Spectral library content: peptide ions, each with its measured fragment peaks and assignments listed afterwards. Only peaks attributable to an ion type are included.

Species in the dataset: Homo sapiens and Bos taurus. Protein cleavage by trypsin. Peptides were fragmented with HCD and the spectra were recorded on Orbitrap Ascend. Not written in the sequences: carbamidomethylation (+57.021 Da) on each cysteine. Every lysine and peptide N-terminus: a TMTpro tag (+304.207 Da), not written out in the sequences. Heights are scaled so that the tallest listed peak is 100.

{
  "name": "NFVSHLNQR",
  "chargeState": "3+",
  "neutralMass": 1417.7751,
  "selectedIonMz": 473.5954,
  "peak_list": [[175.118, 28, "y1"], [225.097, 14, "int. SH"], [305.212, 17, "intact tag"], [334.184, 24, "y5(2+)"], [377.698, 22, "y6(2+)"], [419.254, 76, "b1"], [445.247, 9, "b5(2+)"], [467.924, 15, "precursor-NH3(3+)"], [530.296, 58, "y4"], [538.331, 23, "a2"], [566.319, 100, "b2"], [665.387, 24, "b3"], [667.357, 31, "y5"], [734.398, 11, "b4-H2O"], [752.415, 36, "b4"], [754.386, 96, "y6"], [853.455, 12, "y7"]]
}
Estimated confidence: 0.99